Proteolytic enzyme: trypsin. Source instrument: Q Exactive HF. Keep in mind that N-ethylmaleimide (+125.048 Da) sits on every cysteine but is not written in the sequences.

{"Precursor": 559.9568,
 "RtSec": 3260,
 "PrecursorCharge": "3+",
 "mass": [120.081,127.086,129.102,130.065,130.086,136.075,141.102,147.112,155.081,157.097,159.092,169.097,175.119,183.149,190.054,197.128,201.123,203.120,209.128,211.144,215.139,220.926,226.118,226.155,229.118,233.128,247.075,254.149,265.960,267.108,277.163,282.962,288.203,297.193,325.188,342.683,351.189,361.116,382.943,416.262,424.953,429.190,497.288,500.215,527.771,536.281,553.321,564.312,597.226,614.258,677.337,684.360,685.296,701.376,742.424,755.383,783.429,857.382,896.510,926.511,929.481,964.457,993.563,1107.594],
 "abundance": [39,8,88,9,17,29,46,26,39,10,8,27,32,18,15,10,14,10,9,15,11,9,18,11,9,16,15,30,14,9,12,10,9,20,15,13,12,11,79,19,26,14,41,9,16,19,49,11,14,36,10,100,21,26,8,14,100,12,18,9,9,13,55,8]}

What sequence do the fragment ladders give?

Precursor at m/z 559.9568 and 3+, hence neutral mass 1676.849 Da.

Reading from the C-terminal end, the y series starts at water plus a proton (19.018):
y1 175.119: +156.101 = R
y2 288.203: +113.084 = L/I
y3 416.262: +128.059 = Q
y4 553.321: +137.059 = H
y5 684.360: +131.039 = M
y6 783.429: +99.069 = V
y7 896.510: +113.081 = L/I
y8 993.563: +97.053 = P
y9 1107.594: +114.031 = N
MH+ - last y ion: 570.26 = a stretch of undetermined residues

The b series goes from the N-terminus, and its starting value is a proton (1.007):
b2 169.097: +168.090 = a mass that would fit A + P
b3 226.118: +57.021 = G
b4 325.188: +99.070 = V
b(n) 685.296: +360.108 = a stretch of undetermined residues

Across the two ladders, b 325.188 to the complement of y 1107.594: 246.08 = a mass that would fit D + M

That gives <gap 168.090>GV<gap 246.08>NPLVMHQLR; these steps do not settle the rest. L stands for leucine or isoleucine, which have the same mass.

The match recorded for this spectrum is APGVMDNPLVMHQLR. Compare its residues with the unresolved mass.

168.090 Da is AP, whose residues add up to 168.090.
246.08 Da is MD, whose residues add up to 246.067.
Calculated mass 1676.849 Da; observed 1676.849 Da.

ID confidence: very strong, 99%
Matched peaks: 175.119 (y1+), 288.203 (y2+), 416.262 (y3+), 553.321 (y4+), 277.163 (y4++), 684.360 (y5+), 342.683 (y5++), 783.429 (y6+), 896.510 (y7+), 993.563 (y8+), 497.288 (y8++), 1107.594 (y9+), 677.337 (y11++), 755.383 (y13++), 169.097 (b2+), 226.118 (b3+), 325.188 (b4+), 685.296 (b7+), 141.102 (a2+), 297.193 (a4+), 127.086 (int. PG-CO), 129.102 (int. GV-CO), 155.081 (int. PG), 157.097 (int. GV), 183.149 (int. PL-CO), 211.144 (int. PL), 247.075 (int. MD), 254.149 (int. PGV), 361.116 (int. MDN), 500.215 (int. PGVMD), 614.258 (int. PGVMDN)